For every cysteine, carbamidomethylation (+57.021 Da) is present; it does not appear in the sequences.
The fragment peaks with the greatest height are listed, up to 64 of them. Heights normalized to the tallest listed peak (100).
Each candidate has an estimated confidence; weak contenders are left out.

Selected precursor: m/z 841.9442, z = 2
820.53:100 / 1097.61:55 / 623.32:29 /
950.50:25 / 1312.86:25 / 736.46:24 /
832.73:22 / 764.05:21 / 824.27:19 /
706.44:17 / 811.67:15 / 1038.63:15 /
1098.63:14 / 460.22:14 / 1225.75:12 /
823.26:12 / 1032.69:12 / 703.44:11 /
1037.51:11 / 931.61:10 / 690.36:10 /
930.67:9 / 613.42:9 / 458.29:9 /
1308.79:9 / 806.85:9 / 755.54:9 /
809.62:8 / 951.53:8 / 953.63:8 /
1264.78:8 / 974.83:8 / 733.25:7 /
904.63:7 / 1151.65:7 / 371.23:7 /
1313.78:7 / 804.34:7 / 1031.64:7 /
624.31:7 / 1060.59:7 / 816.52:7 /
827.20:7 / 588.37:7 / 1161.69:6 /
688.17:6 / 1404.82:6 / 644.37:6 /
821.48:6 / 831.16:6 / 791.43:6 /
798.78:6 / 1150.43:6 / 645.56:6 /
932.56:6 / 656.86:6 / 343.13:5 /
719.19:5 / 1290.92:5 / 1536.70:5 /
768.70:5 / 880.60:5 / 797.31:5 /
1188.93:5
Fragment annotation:
  460.22 y_5
  623.32 y_6
  736.46 y_7
  950.50 y_9
  1097.61 y_10
  1225.75 y_11
  613.42 y_11++
  1312.86 y_12
  656.86 y_12++
  706.44 y_13++
  764.05 y_14++
  371.23 b_3
  458.29 b_4
  1060.59 b_9
  1536.70 b_14
  343.13 a_3
  820.53 a_7
  624.31 y_6 13C
  951.53 y_9 13C
  1098.63 y_10 13C
  1313.78 y_12 13C
Sequence: (+43.01)-IDVSKFDVIYGGAQK [90%]
Modifications: carbamylation on the N-terminus; Precursor error: +3.7 ppm; Matched intensity: 53%; Bond coverage: 10 of 14; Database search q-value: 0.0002; Species: Bacillus subtilis; Measured neutral mass: 1681.874 Da

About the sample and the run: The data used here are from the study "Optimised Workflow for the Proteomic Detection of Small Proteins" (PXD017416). Species sampled: Bacillus subtilis subsp. subtilis str. 168. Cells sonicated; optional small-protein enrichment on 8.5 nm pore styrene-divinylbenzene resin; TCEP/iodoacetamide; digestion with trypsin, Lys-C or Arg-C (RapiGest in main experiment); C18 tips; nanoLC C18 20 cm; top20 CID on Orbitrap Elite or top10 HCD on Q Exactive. Sample details: strain: 168 trp+; material: cells; extract: Lys-C digest; method: LTQ Orbitrap Elite, CID. Protein cleavage by trypsin. Fragmentation by CID. Fragments were measured at unit resolution, so match them within 0.5 m/z.